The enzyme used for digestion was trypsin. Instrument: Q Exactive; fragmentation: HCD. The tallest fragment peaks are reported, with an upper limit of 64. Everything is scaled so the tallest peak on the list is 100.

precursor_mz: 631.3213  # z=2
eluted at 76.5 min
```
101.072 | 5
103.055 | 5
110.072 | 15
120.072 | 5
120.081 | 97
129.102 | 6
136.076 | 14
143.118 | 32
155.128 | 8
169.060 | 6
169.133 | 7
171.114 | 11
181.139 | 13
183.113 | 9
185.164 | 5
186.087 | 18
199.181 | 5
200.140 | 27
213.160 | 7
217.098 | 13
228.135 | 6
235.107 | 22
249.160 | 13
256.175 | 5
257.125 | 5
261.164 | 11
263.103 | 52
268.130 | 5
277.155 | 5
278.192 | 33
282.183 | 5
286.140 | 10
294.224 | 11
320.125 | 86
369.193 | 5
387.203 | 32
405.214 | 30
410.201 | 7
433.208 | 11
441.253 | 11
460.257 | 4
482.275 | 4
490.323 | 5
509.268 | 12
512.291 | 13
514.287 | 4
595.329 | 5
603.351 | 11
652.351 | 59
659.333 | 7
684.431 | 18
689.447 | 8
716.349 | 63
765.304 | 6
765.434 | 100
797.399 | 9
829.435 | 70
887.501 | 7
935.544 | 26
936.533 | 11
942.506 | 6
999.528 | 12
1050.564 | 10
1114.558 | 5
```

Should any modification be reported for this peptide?
Yes. To be listed: oxidation on M7 and a heavy SILAC label on R11.

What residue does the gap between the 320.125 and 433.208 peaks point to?
The spacing of 113.083 matches leucine or isoleucine (L/I), whose residue mass is 113.084.

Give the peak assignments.
181.14,y1
278.19,y2
441.25,y3
512.29,y4
659.33,y5
716.35,y6
829.44,y7
942.51,y8
999.53,y9
1114.56,y10
263.10,b2
320.13,b3
433.21,b4
261.16,y2-NH3
595.33,y5-CH4SO
652.35,y6-CH4SO
765.43,y7-CH4SO
935.54,y9-CH4SO
1050.56,y10-CH4SO
235.11,a2
405.21,a4
143.12,int. GI-CO
171.11,int. GI
286.14,int. DGI
120.08,immonium F
136.08,immonium Y

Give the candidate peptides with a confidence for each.
FDGILGM(ox)AYPR(+6)
Est. probability: 99%

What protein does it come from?
Cathepsin D (CTSD, P07339), residues 195 to 205.

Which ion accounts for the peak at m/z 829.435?
The ion y7 gives the peak at m/z 829.435; it corresponds to the last 7 residues (LGMAYPR), charge 1+.

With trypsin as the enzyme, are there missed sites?
No, none.